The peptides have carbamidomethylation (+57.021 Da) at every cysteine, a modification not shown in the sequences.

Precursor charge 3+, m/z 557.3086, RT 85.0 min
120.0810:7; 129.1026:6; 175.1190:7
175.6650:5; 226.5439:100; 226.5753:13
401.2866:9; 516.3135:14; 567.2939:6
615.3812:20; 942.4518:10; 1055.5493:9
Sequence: EAVREVEEIVDILR [fairly high]
Modified residues: none
Formula: C72H124N20O25
Cleavages seen: 5 of 13
Neutral mass: 1668.904 Da
Ions assigned: 175.1190 is y1 | 401.2866 is y3 | 516.3135 is y4 | 567.2939 is b5-H2O | 615.3812 is y5 | 942.4518 is b8

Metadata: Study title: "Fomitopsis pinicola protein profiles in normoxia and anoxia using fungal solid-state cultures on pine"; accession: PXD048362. The sample was taken from Fomitopsis pinicola. Proteins were subjected to digestion with trypsin. Data were collected on Orbitrap Exploris 480.